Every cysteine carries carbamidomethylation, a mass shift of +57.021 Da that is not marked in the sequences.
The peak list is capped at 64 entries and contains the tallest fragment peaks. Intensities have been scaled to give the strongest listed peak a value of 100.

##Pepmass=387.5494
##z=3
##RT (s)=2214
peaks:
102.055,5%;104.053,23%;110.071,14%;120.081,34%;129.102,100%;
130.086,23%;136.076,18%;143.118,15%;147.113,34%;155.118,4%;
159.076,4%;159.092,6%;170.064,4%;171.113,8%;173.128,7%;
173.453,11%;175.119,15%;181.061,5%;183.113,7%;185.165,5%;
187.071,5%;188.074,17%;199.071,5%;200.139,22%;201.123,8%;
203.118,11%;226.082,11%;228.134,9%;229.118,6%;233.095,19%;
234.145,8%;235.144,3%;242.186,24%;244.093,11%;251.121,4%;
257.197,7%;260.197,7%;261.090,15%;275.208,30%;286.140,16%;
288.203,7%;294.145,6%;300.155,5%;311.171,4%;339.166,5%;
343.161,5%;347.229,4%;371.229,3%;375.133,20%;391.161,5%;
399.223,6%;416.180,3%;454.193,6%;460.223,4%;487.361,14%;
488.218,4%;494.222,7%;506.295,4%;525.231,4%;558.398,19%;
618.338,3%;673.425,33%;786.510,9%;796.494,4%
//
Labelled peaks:
y1 +K: 147.11
y2 +K: 275.21
y4 +VL: 487.36
y5 +A: 558.40
y6 +D: 673.43
y7 +L: 786.51
b2 +ME: 261.09
b3 +N: 375.13
b4 +L: 488.22
y1-H2O: 129.10
y1-NH3: 130.09
y2-H2O: 257.20
y9-H2O^2+: 506.30
a2: 233.10
a4: 460.22
internal DAV: 286.14
internal LDA: 300.16
internal NLD: 343.16
internal LDAV: 399.22
immonium E: 102.06
immonium M: 104.05
Assignment: MENLDAVLKK (99%)
Theoretical neutral mass: 1159.6271 Da
Error: -0.6 ppm
Share of listed intensity explained: 51%
Backbone bonds with an ion: 7 of 9
Neutral mass: 1159.626 Da

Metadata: Species in the dataset: Sulfurospirillum multivorans and Sulfurospirillum cavolei NBRC 109482. The sample: material: cells; extract: crude extract, short SDS gel cleanup. Protease used: trypsin. The peptide ions were fragmented by HCD; the mass spectrometer was Orbitrap Fusion.